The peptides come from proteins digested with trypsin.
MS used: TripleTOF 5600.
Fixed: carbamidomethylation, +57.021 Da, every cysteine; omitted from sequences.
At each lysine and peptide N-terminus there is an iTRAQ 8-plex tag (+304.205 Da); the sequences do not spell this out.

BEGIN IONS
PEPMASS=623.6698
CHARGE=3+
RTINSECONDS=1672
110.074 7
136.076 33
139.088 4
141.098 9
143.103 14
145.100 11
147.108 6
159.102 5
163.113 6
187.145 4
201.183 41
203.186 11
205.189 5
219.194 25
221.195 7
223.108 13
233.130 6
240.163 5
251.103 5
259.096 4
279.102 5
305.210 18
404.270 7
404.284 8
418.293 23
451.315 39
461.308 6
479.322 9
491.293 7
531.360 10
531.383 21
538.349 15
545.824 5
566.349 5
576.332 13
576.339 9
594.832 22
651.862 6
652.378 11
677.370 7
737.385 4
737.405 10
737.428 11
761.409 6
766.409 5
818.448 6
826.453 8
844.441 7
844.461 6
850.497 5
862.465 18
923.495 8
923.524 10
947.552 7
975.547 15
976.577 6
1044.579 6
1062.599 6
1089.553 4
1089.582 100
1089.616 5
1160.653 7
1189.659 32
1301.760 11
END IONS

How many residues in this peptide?
14 residues.

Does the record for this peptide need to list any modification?
No.

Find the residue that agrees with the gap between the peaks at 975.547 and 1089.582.
For a gap of 114.035, the match is asparagine (N), with residue mass 114.043.

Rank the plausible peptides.
RDGQTLNVLVTYDA 0.99

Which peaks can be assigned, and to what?
immonium Y 136.076
cleaved tag 305.210
b1 461.308
b2 576.339
b8 2+ 594.832
b4 761.409
b5-H2O 844.461
b5 862.465
a6 947.552
b6 975.547
b7 1089.582
b9 1301.760

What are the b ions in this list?
b1, b2, b4, b5, b6, b7, b8 and b9.

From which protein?
Legume lectin domain-containing protein (Ahy_A09g041438, A0A445BCR7), residues 194 to 207; number of other genes with the same peptide: 1.